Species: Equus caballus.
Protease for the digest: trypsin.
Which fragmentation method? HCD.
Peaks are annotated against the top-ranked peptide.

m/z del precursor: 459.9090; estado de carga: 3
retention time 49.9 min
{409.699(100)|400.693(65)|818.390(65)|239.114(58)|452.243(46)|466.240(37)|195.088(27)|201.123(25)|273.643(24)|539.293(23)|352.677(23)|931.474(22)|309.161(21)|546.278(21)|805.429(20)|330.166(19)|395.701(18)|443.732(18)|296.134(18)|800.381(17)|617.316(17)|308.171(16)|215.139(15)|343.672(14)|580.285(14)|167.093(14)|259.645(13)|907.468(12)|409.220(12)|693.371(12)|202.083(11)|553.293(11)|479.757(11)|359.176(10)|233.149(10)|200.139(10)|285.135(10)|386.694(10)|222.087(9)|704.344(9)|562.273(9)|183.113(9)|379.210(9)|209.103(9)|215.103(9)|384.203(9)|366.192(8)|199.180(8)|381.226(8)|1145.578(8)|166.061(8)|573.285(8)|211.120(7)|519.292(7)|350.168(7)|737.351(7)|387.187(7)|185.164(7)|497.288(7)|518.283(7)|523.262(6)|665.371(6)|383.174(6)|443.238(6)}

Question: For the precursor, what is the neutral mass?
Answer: Result 1376.705 Da; calc: (m/z − 1.00728) × 3.

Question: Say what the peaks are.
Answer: {"y2": 233.149, "b2": 239.114, "b3": 296.134, "b4": 409.220, "b5": 546.278, "b5++": 273.643, "b6": 617.316, "b6++": 309.161, "b7": 704.344, "b7++": 352.677, "b8": 818.390, "b8++": 409.699, "b9": 931.474, "b9++": 466.240, "b11": 1145.578, "b11++": 573.285, "y2-H2O": 215.139, "y3-H2O": 330.166, "b7-H2O++": 343.672, "b8-H2O": 800.381, "b8-H2O++": 400.693, "a2": 211.120, "a4": 381.226, "a5": 518.283, "HG-CO internal": 167.093, "HG internal": 195.088, "SN internal": 202.083, "HA internal": 209.103, "VD internal": 215.103, "HGI internal": 308.171, "GIHA internal": 379.210}

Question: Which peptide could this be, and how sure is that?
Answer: THGIHASNIVDLT, almost certain

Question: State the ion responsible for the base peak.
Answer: m/z 409.699 is b8++: the first 8 residues (THGIHASN), charge 2+.

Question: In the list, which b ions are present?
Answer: b2, b3, b4, b5, b6, b7, b8, b9 and b11.

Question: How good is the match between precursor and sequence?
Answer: We calculate m/z 459.9089, so the error is +0.2 ppm.